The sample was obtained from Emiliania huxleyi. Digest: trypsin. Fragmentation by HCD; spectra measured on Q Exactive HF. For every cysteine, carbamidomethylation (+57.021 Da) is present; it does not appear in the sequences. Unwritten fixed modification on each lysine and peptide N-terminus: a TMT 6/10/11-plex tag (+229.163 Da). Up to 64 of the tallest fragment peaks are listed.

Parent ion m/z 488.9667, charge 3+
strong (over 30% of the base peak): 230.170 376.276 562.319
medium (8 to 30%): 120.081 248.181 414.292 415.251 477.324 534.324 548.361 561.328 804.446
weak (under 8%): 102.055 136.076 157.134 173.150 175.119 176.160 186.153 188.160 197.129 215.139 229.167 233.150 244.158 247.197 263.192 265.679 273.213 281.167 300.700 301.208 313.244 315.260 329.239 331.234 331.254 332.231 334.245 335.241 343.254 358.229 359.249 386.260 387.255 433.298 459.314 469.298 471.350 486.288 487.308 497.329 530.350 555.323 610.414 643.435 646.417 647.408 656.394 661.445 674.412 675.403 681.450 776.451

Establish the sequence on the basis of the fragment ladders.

The uncharged mass of the precursor at m/z 488.9667 (3+) is 1463.878 Da.

Take water plus a proton (19.018) as the start and read the y series from the C-terminus:
y1 376.276: +357.258 = K(+229.16)
y2 477.324: +101.048 = T
y3 548.361: +71.037 = A
y4 661.445: +113.084 = L/I
The last y ion falls 803.44 short of MH+, which corresponds to a gap, not read here

b series, reading in from the N-terminus, initial value a proton (1.007):
b1 301.208: +300.201 = A with the terminal +229.16
b2 415.251: +114.043 = N
b3 562.319: +147.068 = F
b4 675.403: +113.084 = L/I
b5 804.446: +129.043 = E

Answer: the peptide is ANFIELATK, with calculated mass 1463.875 Da. Telling L from I takes more than these masses.

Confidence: 0.99
Annotated peaks:
m/z 230.170: tag ion
m/z 376.276: y1
m/z 562.319: b3
m/z 415.251: b2
m/z 477.324: y2
m/z 534.324: a3
m/z 120.081: F immonium
m/z 548.361: y3
m/z 804.446: b5
m/z 530.350: y3-H2O
m/z 675.403: b4
m/z 301.208: b1
m/z 102.055: E immonium
m/z 273.213: a1
m/z 387.255: a2
m/z 265.679: y3-H2O++
m/z 647.408: a4
m/z 643.435: y4-H2O
m/z 661.445: y4
m/z 459.314: y2-H2O
m/z 776.451: a5
m/z 359.249: y1-NH3